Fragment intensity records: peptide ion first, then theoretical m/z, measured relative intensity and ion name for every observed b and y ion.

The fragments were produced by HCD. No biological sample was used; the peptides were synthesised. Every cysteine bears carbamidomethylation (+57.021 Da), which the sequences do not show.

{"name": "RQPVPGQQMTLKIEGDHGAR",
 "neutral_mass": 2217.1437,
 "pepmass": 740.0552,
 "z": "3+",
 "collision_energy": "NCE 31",
 "mass_to_charge": [175.119,246.156,285.167,303.178,371.167,382.214,382.220,427.709,440.236,446.243,481.288,491.757,511.764,548.299,555.263,562.287,598.823,612.285,618.830,635.362,664.343,682.877,728.372,739.419,741.327,763.421,803.940,854.411,869.439,889.965,891.480,958.494,967.499,982.506,1022.520,1022.523,1031.529,1095.591,1123.568,1196.638,1236.652,1327.679,1364.747],
 "intensity": [0.11,0.01,0.13,0.06,0.02,0.09,0.09,0.06,1.00,0.25,0.98,0.21,0.11,0.11,0.04,0.16,0.07,0.35,0.04,0.08,0.03,0.04,0.11,0.35,0.67,0.24,0.11,0.79,0.17,0.27,0.24,0.04,0.04,0.41,0.15,0.15,0.04,0.20,0.16,0.18,0.25,0.06,0.03],
 "assignment": ["y1","y2","b2","y3","y7^2+","b7^2+","b3","y8^2+","y4","b8^2+","b4","y9^2+","b9^2+","y10^2+","y5","b10^2+","y11^2+","y6","b11^2+","b6","y12^2+","b12^2+","y13^2+","b13^2+","y7","b7","b14^2+","y8","y16^2+","b16^2+","b8","b17^2+","y18^2+","y9","b9","b19^2+","y19^2+","y10","b10","y11","b11","y12","b12"]}

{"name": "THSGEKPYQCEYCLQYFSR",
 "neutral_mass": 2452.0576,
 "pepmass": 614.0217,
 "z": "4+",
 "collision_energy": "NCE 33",
 "mass_to_charge": [175.119,239.114,262.151,286.645,326.146,409.219,439.856,512.210,514.743,572.283,594.759,640.305,659.280,700.341,740.812,813.425,820.827,900.421,973.456,1028.480,1317.553],
 "intensity": [0.16,0.40,0.14,0.01,0.06,0.45,0.01,0.10,0.04,1.00,0.12,0.07,0.51,0.62,0.25,0.21,0.13,0.02,0.07,0.06,0.01],
 "assignment": ["y1","b2","y2","y4^2+","b3","y3","b11^3+","b5","b9^2+","y4","b10^2+","b6","b11^2+","y5","b12^2+","y6","b13^2+","b8","y7","b9","b11"]}

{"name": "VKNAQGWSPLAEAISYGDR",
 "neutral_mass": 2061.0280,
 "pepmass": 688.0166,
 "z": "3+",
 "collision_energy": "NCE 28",
 "mass_to_charge": [175.119,228.171,290.146,347.167,355.677,391.196,413.251,436.225,484.751,510.231,541.293,541.309,576.812,596.304,597.263,639.820,641.333,676.852,710.347,733.394,781.384,784.410,871.442,910.427,981.464,1081.579,1094.548,1152.616,1191.600,1278.632,1281.659,1352.696],
 "intensity": [0.08,0.03,0.01,0.16,0.03,0.01,0.01,0.02,0.05,0.30,0.08,0.08,0.05,0.18,1.00,0.06,0.10,0.13,0.64,0.01,0.49,0.12,0.18,0.38,0.39,0.10,0.05,0.07,0.07,0.02,0.03,0.05],
 "assignment": ["y1","b2","y2","y3","y6^2+","y7^2+","b4","b8^2+","b9^2+","y4","b10^2+","b5","b11^2+","y11^2+","y5","y12^2+","b12^2+","b13^2+","y6","b14^2+","y7","b7","b8","y8","y9","b10","y10","b11","y11","y12","b12","b13"]}

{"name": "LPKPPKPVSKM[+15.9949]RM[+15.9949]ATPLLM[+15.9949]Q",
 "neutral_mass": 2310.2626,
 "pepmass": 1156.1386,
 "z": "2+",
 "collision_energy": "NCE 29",
 "mass_to_charge": [211.144,294.112,339.239,436.292,617.333,661.440,953.044,987.023,1009.586,1051.070,1083.104,1099.597,1522.860,1650.838,1875.985,1973.038],
 "intensity": [0.04,0.06,0.13,0.09,0.19,0.11,0.06,1.00,0.10,0.31,0.16,0.06,0.11,0.08,0.03,0.03],
 "assignment": ["b2","y2","b3","b4","y5","b6","b17^2+","y17^2+","b18^2+","y18^2+","b19^2+","y19^2+","b13","y14","y16","y17"]}